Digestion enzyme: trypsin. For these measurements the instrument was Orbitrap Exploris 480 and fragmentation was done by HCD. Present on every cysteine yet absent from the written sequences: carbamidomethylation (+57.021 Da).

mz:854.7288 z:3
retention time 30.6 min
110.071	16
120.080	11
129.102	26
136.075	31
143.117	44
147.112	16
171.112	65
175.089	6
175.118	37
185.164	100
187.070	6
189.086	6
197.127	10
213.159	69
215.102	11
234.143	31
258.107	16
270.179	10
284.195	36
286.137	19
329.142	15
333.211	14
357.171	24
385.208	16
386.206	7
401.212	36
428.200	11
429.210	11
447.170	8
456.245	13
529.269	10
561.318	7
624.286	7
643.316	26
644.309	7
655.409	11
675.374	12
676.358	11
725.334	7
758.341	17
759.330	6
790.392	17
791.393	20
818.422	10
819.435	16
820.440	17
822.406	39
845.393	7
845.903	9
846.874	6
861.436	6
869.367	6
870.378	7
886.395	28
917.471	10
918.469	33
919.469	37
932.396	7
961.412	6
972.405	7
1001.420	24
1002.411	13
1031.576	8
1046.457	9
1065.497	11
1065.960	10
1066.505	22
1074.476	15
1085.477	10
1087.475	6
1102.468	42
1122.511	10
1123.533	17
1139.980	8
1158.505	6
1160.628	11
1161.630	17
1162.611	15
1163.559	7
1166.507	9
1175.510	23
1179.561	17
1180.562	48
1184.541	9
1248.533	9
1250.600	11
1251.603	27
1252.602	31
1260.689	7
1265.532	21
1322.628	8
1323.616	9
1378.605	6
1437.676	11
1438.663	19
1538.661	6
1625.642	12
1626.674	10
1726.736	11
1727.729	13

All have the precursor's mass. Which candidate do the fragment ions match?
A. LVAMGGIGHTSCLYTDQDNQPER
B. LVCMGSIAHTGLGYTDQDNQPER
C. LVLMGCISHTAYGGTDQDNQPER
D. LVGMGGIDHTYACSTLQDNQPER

A
The matched b and y ions number 19 for A, 11 for B, 10 for C and 9 for D.

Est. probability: 99%
Fragment assignments: [(110.071, "H immonium"), (136.075, "Y immonium"), (175.118, "y1"), (185.164, "a2"), (213.159, "b2"), (284.195, "b3"), (401.212, "y3"), (529.269, "y4"), (643.316, "y5"), (758.341, "y6"), (818.422, "b9-H2O"), (869.367, "y7-NH3"), (870.378, "y7-NH3 isotope"), (886.395, "y7"), (919.469, "b10-H2O"), (932.396, "y15(2+)"), (1001.420, "y8"), (1065.960, "y19-NH3(2+)"), (1074.476, "y19(2+)"), (1102.468, "y9"), (1139.980, "y20(2+)"), (1166.507, "y21-H2O(2+)"), (1175.510, "y21(2+)"), (1184.541, "b12"), (1265.532, "y10"), (1378.605, "y11"), (1538.661, "y12"), (1726.736, "y14"), (1727.729, "y14 isotope")]